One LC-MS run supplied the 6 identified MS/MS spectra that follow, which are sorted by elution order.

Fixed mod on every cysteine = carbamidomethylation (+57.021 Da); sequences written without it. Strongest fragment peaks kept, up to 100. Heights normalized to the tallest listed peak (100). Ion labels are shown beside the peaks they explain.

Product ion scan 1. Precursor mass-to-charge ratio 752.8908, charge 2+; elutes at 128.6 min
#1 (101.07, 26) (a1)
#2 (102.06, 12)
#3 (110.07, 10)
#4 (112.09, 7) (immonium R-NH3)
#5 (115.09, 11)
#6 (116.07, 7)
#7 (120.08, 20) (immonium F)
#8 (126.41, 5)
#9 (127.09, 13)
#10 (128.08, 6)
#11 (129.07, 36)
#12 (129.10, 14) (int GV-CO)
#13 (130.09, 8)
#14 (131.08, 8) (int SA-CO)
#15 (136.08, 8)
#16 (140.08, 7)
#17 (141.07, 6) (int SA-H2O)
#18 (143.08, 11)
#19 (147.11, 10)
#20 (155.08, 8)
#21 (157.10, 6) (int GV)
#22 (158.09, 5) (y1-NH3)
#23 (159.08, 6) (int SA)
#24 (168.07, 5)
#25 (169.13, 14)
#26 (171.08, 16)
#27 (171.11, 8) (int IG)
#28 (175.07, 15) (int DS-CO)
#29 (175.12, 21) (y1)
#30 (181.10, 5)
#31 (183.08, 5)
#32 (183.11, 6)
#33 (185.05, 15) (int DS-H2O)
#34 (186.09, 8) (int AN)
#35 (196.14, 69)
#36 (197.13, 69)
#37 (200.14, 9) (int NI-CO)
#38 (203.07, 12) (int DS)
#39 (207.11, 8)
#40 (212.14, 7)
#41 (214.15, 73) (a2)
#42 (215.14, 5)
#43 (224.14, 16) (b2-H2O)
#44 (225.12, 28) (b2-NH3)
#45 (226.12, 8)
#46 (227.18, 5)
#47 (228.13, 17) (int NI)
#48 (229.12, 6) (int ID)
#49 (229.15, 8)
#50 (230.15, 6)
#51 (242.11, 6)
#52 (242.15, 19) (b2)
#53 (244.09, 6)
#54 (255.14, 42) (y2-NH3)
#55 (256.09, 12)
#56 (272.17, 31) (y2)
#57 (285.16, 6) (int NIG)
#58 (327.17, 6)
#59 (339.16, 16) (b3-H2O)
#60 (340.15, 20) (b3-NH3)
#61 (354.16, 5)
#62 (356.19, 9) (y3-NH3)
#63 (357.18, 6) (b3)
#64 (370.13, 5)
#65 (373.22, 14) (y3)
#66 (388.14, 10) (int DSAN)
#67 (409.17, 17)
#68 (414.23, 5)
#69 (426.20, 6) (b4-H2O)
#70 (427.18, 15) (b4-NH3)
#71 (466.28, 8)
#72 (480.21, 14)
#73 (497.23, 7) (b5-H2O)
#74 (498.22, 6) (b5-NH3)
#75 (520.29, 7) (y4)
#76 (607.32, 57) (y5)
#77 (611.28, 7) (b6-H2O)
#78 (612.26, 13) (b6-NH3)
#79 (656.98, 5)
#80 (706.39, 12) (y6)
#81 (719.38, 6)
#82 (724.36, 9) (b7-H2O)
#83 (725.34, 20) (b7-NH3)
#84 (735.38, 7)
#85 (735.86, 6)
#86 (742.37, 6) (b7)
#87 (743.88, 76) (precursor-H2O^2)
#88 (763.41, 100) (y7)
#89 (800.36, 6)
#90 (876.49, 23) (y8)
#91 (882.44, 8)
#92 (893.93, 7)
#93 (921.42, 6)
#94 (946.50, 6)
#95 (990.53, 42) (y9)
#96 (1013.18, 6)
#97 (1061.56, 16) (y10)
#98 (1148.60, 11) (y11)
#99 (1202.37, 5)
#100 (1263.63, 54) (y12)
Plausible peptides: {"QIDSANIGVSFTPR": "confident, 99%"}
Precursor neutral mass: 1503.767 Da

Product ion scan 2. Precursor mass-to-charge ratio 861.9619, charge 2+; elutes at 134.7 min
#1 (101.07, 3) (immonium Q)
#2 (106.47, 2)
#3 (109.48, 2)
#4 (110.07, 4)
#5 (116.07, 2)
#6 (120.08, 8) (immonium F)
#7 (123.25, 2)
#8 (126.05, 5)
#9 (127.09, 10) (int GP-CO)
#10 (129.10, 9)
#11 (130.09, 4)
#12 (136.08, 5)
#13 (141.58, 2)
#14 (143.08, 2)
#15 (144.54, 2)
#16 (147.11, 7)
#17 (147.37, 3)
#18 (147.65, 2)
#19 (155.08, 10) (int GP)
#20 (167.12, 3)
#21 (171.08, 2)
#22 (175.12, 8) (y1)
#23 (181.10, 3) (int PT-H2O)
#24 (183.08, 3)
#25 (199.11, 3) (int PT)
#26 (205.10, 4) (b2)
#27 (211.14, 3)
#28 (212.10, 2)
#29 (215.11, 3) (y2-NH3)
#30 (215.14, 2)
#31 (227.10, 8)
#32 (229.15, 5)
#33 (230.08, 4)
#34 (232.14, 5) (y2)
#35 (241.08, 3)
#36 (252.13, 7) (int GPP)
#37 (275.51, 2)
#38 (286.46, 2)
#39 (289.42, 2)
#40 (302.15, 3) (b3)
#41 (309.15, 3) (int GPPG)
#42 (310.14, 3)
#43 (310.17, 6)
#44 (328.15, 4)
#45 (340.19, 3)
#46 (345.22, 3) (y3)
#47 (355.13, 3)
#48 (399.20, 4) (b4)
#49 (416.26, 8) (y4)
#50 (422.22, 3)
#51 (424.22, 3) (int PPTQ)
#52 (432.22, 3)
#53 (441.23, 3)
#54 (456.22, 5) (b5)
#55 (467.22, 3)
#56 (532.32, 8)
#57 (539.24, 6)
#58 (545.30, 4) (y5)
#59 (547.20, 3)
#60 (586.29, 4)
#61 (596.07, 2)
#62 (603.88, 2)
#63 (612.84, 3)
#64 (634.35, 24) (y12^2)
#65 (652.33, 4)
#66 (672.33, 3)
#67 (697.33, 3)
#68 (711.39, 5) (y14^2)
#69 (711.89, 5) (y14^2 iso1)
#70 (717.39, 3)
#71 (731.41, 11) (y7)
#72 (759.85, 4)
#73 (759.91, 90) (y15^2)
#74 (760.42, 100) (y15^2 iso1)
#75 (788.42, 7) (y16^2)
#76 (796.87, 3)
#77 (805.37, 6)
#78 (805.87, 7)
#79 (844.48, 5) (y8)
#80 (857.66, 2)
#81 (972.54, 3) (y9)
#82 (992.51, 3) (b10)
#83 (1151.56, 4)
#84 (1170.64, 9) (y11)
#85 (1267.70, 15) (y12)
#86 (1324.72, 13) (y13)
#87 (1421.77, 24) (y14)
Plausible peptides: {"FGPPGPPTQISVEAIGR": "confident, 99%"}
Precursor neutral mass: 1721.909 Da

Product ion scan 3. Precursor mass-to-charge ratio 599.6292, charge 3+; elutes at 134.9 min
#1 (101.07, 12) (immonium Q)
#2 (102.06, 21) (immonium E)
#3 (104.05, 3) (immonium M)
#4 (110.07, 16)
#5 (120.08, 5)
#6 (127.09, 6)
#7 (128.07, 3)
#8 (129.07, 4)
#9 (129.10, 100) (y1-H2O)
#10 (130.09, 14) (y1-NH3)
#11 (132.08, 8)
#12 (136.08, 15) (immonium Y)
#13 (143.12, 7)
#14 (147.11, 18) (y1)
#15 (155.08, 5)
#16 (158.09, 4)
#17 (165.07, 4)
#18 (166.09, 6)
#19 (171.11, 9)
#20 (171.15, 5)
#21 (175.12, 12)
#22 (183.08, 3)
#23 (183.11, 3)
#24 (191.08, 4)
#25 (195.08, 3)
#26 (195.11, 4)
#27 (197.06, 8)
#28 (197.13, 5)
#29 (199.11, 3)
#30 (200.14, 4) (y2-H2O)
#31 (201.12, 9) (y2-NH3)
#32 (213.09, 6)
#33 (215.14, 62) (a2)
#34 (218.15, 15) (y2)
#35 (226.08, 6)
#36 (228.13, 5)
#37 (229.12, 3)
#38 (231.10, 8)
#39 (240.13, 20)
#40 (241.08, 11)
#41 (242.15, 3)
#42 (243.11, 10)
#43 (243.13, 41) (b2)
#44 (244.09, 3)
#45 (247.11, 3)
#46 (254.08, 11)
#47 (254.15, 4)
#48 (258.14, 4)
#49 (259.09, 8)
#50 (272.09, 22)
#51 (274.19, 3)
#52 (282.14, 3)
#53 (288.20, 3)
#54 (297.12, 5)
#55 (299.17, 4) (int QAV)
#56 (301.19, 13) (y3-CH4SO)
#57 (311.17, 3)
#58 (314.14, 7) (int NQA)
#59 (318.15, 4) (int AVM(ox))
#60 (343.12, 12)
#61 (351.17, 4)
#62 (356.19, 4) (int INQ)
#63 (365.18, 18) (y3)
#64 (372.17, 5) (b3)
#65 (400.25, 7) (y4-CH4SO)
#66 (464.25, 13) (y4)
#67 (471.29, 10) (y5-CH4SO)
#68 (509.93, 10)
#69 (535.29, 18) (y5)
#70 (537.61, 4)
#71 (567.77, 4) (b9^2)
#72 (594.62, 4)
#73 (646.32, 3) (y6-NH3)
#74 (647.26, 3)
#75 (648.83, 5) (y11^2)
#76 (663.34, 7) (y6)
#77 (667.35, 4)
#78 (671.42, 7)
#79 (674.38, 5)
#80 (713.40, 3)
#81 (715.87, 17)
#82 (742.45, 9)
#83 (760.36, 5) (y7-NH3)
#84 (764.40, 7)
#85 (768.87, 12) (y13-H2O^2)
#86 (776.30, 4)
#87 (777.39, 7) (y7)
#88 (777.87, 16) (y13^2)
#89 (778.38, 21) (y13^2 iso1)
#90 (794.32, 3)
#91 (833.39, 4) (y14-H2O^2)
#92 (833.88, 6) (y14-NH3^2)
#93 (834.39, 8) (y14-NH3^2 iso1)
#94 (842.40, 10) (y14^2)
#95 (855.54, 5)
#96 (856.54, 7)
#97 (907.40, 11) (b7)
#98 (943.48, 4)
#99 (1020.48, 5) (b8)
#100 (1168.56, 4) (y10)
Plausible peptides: {"LEEEKYDINQAVM(ox)AK": "confident, 99%"}
Precursor neutral mass: 1795.866 Da

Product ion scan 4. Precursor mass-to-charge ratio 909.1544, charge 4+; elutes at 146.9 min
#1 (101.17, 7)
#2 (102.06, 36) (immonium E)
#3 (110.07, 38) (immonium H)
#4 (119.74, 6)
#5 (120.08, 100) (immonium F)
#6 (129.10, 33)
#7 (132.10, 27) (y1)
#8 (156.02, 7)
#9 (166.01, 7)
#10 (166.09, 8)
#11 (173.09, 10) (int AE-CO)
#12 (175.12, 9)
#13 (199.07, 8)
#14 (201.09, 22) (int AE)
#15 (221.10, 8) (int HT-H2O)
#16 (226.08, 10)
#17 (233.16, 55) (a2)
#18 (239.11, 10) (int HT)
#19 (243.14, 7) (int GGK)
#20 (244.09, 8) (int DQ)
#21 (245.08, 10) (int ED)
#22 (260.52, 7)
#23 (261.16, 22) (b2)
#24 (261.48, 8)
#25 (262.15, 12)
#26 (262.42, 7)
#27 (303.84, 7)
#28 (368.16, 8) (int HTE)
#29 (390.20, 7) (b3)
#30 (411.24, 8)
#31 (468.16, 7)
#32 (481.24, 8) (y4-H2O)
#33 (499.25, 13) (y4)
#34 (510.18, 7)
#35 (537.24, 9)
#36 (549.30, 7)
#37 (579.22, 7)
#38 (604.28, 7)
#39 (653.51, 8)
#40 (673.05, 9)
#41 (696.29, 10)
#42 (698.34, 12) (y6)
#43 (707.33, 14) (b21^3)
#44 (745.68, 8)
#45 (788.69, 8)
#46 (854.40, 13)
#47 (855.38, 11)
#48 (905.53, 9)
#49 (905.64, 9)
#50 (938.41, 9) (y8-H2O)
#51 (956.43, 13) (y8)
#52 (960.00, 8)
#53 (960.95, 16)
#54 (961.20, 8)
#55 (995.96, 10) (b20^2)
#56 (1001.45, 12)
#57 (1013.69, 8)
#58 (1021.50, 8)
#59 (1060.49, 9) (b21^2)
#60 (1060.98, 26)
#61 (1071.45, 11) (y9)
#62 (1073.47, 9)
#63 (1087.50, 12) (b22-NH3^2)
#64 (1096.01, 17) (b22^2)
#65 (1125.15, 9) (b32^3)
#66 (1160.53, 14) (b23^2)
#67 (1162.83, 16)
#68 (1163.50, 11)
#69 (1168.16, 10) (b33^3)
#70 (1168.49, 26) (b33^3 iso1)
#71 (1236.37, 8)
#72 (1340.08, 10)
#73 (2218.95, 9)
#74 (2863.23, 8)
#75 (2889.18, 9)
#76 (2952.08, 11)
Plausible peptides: {"FLESGGKDGAGLSDQEKAEAEAENEDEEAQHTEL": "probable, 90%"}
Precursor neutral mass: 3632.588 Da

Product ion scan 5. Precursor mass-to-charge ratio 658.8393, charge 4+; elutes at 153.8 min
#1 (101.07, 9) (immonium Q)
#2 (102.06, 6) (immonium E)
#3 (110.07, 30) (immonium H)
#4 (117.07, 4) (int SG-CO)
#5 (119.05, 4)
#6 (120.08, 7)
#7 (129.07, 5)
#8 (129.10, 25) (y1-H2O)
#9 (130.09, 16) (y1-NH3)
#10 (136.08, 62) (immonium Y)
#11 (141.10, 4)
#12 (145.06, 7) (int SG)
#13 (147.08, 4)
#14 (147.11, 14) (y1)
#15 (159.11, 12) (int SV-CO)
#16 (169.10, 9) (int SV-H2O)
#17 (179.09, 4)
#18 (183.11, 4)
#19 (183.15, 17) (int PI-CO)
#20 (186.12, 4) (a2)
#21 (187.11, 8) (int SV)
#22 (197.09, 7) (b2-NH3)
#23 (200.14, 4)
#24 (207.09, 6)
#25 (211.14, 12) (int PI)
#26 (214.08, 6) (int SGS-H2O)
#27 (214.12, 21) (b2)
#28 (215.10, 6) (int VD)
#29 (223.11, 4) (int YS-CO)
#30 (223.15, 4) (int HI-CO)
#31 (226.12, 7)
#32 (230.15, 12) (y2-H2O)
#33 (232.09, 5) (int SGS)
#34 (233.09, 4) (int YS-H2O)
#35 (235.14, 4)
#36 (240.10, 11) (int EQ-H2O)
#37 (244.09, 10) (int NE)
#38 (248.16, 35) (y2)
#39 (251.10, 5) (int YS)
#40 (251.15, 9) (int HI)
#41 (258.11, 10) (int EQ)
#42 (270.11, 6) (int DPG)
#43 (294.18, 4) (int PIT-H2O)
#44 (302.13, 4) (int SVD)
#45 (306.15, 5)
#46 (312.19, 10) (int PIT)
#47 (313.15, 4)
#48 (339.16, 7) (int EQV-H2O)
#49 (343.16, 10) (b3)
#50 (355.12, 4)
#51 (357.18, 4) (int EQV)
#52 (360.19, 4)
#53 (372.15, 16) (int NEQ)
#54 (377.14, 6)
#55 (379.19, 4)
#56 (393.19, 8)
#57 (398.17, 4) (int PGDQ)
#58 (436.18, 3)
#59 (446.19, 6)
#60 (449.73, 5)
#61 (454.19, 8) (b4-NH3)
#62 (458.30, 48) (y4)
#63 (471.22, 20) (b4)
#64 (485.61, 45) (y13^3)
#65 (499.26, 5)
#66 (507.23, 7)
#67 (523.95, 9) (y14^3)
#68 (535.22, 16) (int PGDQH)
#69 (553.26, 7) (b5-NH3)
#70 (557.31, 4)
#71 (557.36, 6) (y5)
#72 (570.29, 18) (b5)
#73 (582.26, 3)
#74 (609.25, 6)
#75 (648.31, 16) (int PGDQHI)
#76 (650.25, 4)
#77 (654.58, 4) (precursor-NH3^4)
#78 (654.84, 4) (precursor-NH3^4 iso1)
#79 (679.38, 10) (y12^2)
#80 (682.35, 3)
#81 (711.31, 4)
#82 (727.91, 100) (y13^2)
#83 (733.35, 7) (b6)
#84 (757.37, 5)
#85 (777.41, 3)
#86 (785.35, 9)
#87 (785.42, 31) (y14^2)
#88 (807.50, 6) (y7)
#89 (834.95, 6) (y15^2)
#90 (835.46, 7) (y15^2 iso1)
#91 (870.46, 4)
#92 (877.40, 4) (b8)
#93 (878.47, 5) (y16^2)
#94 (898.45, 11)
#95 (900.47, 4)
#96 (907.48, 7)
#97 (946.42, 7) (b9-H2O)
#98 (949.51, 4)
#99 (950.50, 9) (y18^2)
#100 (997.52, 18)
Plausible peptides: {"VNEQVYSGSVDPGDQHIHLVPITK": "confident, 99%"}
Precursor neutral mass: 2631.328 Da

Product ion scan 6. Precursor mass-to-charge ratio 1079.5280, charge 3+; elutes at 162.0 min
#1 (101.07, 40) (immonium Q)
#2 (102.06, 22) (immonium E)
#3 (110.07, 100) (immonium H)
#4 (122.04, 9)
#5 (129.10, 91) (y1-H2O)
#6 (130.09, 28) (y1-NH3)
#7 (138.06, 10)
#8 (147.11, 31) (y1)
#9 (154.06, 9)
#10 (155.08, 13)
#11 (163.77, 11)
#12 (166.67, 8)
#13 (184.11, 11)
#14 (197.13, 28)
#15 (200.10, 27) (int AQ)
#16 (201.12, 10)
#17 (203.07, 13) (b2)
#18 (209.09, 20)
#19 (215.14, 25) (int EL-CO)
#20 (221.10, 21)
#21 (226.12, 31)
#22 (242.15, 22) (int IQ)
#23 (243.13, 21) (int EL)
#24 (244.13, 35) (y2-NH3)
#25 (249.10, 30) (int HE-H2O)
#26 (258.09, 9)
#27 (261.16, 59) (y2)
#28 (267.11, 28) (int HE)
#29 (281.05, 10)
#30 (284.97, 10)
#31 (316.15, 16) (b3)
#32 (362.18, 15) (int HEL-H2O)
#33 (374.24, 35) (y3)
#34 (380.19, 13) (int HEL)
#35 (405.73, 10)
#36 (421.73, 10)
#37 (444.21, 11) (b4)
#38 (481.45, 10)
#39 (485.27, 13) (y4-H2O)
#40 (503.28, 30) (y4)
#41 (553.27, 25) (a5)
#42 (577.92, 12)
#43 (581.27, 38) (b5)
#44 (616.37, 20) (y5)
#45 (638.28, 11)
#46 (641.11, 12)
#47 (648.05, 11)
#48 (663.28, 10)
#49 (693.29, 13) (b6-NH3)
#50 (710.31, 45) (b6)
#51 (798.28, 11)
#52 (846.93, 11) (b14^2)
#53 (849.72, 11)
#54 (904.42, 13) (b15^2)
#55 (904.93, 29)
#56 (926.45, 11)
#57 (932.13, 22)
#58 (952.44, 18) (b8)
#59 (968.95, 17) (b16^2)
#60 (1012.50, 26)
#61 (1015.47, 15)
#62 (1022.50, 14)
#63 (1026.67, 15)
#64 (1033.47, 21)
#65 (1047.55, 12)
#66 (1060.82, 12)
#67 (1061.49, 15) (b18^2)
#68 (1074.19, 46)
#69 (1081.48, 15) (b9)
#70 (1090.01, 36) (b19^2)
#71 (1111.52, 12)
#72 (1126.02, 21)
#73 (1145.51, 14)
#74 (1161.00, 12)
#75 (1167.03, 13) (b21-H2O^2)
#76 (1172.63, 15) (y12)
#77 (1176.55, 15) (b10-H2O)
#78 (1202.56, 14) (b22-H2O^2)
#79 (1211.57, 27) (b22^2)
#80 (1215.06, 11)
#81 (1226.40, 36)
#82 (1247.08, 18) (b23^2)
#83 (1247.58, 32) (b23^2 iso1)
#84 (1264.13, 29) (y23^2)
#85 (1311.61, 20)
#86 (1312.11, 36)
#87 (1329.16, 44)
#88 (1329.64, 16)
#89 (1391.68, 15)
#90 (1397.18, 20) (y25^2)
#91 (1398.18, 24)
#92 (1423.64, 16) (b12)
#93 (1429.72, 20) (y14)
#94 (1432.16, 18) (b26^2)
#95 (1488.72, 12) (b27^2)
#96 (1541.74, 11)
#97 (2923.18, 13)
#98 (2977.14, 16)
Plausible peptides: {"SDIQHELEELNDRLDEQGGATAAQIEINK": "confident, 99%"}
Precursor neutral mass: 3235.562 Da

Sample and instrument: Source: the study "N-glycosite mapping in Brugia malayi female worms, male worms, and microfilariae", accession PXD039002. Biological source: Brugia malayi. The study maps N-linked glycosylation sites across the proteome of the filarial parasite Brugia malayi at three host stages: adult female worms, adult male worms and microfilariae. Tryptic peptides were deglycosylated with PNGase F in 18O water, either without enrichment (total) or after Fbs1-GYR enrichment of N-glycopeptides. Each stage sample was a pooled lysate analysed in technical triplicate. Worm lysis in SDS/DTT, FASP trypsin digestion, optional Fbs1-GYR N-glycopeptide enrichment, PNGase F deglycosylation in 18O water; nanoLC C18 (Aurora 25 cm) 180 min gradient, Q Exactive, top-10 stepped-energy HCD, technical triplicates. Recorded for this sample: material: whole worms; time: adult male; treatment: PNGase F deglycosylation in 18O water; extract: total tryptic peptides (no enrichment). Digestion of the proteins employed trypsin. The mass spectrometer used for acquisition was Q Exactive.